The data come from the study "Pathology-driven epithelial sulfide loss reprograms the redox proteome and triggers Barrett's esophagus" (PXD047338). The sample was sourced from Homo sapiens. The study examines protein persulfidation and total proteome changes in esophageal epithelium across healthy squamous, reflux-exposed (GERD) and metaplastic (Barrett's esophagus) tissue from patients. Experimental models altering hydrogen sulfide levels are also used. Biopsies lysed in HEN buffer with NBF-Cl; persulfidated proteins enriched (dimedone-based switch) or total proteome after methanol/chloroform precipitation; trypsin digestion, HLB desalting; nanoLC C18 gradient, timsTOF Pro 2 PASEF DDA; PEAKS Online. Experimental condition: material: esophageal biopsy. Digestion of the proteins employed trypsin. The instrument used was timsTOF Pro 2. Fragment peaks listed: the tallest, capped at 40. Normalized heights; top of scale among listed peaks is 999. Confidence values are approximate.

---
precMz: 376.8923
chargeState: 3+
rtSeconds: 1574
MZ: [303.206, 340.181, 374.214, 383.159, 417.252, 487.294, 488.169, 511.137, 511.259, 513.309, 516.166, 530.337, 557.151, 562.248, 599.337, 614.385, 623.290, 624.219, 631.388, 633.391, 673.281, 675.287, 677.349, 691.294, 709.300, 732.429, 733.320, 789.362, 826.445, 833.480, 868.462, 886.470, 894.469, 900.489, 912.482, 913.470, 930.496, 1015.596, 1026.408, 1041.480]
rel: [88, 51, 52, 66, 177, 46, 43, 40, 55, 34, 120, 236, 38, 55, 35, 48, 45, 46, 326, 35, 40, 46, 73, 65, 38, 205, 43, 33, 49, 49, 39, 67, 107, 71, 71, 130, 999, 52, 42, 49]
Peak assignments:
417.25  y(3)+
530.34  y(4)+
631.39  y(5)+
732.43  y(6)+
833.48  y(7)+
1015.60  y(9)+
599.34  b(6)+
513.31  y(4)-NH3+
Possible peptides:
1. IIS[-18.0106]TTTLNKR (confidence 0.80)
2. IIST[-18.0106]TTLNKR (confidence 0.05)
3. anything else (confidence 0.15)
The fragments leave the site open.
Precursor neutral mass: 1127.655 Da